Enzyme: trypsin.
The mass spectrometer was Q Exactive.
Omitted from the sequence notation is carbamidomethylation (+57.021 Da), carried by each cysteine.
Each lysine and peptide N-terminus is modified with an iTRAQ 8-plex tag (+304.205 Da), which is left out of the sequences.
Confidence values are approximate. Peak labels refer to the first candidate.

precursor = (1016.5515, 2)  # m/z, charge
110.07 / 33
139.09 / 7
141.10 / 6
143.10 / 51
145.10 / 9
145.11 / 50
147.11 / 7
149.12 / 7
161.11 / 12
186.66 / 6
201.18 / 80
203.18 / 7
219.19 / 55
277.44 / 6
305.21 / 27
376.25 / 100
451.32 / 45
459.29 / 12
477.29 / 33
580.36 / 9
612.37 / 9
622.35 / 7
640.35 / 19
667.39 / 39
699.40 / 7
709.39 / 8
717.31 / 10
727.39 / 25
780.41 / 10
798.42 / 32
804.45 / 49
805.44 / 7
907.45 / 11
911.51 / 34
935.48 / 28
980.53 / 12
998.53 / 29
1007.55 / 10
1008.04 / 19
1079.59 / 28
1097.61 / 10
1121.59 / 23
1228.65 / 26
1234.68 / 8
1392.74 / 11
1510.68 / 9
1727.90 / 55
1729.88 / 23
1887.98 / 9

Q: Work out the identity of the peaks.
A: 451.32: y1 +K; 580.36: y2 +E; 667.39: y3 +S; 804.45: y4 +H; 935.48: y5 +M; 1121.59: y7 +SV; 1392.74: y10 +SAL; 376.25: b1 +A; 477.29: b2 +T; 640.35: b3 +Y; 727.39: b4 +S; 798.42: b5 +A; 911.51: b6 +L; 998.53: b7 +S; 1097.61: b8 +V; 1228.65: b9 +M; 459.29: b2-H2O; 709.39: b4-H2O; 780.41: b5-H2O; 980.53: b7-H2O; 699.40: a4; 1007.55: precursor-H2O++; 1008.04: precursor-NH3++; 110.07: immonium H; 305.21: intact tag

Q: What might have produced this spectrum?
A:
* ATYSALSVMHSEK, probability 99%

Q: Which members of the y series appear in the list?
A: y1, y2, y3, y4, y5, y7 and y10.

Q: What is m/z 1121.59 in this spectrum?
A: mz=1121.59; ion=y7; description=the last 7 residues (SVMHSEK), charge 1+

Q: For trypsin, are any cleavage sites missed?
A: Missed cleavages: none.

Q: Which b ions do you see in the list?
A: b1, b2, b3, b4, b5, b6, b7, b8 and b9.